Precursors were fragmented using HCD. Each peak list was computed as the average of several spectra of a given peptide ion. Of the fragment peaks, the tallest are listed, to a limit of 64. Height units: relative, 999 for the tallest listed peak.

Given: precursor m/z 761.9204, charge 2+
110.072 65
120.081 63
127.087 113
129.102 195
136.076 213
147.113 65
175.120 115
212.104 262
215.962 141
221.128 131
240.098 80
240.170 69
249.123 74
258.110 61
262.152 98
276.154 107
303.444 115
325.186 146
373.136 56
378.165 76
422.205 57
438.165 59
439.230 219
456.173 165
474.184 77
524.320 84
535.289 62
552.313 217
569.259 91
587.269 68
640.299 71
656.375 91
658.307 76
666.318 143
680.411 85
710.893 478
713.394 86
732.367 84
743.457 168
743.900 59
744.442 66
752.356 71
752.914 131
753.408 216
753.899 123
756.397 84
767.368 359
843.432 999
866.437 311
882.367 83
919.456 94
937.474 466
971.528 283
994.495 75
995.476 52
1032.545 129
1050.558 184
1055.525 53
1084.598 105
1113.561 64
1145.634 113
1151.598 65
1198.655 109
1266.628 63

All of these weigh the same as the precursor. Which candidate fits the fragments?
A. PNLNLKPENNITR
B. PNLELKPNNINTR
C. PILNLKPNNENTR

A fits best.

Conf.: 99%
Peak assignments: 175.120 y1; 212.104 b2; 325.186 b3; 439.230 b4; 524.320 a5; 535.289 b5-NH3; 552.313 b5; 656.375 y11²⁺; 680.411 b6; 713.394 y12²⁺; 752.914 parent-H2O²⁺; 753.408 parent-NH3²⁺; 753.899 parent-NH3²⁺ 13C; 843.432 y7; 971.528 y8; 1084.598 y9; 1198.655 y10